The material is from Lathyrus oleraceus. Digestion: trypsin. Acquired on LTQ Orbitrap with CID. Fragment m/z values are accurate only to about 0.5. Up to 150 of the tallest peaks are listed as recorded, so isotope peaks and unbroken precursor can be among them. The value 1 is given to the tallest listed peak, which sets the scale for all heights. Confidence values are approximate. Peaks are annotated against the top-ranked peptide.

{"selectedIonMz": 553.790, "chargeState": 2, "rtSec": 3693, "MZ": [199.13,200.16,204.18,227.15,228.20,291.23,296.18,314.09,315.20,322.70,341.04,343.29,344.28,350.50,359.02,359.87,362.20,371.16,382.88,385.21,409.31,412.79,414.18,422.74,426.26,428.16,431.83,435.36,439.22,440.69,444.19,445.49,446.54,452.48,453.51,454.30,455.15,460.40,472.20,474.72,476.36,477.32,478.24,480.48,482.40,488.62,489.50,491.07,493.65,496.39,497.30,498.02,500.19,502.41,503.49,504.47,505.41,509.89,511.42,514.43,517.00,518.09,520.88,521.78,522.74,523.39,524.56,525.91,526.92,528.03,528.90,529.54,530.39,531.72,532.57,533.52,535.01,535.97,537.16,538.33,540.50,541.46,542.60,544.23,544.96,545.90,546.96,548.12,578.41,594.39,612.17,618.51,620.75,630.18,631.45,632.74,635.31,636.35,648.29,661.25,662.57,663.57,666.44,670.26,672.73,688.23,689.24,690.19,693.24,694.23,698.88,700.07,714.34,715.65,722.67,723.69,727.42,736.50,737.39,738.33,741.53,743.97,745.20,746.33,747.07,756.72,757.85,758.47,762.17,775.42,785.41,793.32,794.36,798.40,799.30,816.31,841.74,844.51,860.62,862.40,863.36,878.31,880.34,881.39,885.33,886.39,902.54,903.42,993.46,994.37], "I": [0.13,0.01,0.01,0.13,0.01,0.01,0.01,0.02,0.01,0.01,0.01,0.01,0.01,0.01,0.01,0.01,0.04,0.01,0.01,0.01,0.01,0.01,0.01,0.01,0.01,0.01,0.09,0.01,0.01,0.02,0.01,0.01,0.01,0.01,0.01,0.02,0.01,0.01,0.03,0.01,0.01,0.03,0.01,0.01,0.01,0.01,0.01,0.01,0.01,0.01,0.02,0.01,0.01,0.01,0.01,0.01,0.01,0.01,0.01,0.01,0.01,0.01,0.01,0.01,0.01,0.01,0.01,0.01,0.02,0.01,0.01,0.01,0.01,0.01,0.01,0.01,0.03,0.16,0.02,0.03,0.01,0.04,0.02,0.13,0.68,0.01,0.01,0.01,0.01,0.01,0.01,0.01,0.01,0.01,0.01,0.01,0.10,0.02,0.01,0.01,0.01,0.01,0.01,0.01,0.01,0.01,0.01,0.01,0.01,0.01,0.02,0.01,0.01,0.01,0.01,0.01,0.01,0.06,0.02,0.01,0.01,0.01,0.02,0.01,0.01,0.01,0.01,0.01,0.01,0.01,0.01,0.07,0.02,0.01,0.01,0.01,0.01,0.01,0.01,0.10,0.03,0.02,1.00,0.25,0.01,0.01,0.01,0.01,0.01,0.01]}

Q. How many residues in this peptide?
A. Residue count: 12.

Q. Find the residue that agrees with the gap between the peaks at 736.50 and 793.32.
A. The step is 56.82; glycine (G) has residue mass 57.02 and matches it.

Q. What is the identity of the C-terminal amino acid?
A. The residue is lysine (K).

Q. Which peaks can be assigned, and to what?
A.
m/z 362.20: y4
m/z 477.32: y5 +D
m/z 635.31: y7 +SA
m/z 736.50: y8 +T
m/z 793.32: y9 +G
m/z 880.34: y10 +S
m/z 440.69: y10^2+
m/z 227.15: b2 +LI
m/z 472.20: b5 +SGT
m/z 862.40: y10-H2O
m/z 431.83: y10-H2O^2+
m/z 199.13: a2
m/z 544.96: precursor-H2O^2+
m/z 478.24: y5 isotope
m/z 636.35: y7 isotope
m/z 737.39: y8 isotope
m/z 794.36: y9 isotope
m/z 881.39: y10 isotope

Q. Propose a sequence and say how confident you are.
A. LISGTSADASGK
Estimated confidence: 0.99
Alternatives: none in contention

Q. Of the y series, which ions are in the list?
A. y4, y5, y7, y8, y9 and y10.

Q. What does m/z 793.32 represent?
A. The ion at m/z 793.32 is y9, corresponding to the last 9 residues (GTSADASGK), charge 1+.

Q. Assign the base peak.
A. You are looking at y10 at m/z 880.34, which corresponds to the last 10 residues (SGTSADASGK), charge 1+.